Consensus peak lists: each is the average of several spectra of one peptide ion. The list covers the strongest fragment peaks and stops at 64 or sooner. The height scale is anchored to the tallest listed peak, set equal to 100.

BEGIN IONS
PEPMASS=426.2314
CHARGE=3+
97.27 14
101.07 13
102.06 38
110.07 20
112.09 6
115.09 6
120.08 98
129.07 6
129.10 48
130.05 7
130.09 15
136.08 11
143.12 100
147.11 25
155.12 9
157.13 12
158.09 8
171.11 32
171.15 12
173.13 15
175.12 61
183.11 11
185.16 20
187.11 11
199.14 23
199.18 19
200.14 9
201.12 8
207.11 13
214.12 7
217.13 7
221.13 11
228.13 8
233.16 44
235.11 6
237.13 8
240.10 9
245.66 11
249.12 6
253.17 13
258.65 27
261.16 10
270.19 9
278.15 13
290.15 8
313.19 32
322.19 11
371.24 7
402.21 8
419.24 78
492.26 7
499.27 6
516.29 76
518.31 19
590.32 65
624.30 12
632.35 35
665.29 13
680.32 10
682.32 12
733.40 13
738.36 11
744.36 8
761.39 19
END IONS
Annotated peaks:
* 175.12 = y1
* 322.19 = y2
* 419.24 = y3
* 516.29 = y4
* 258.65 = y4 2+
* 270.19 = b2
* 371.24 = b3
* 518.31 = b4
* 632.35 = b5
* 761.39 = b6
* 158.09 = y1-NH3
* 402.21 = y3-NH3
* 499.27 = y4-NH3
* 253.17 = b2-NH3
* 744.36 = b6-NH3
* 733.40 = a6
* 102.06 = imm. E
* 112.09 = imm. R-NH3
* 120.08 = imm. F
Matches:
* LRTFNEPPFR: very high
Modifications: none
Molecular formula: C59H89N17O15
Calculated mass: 1275.6724 Da
Taxon: Escherichia coli
Stretches of unproven order: L1-R2

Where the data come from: Organism: Escherichia coli. Fragmentation type: HCD.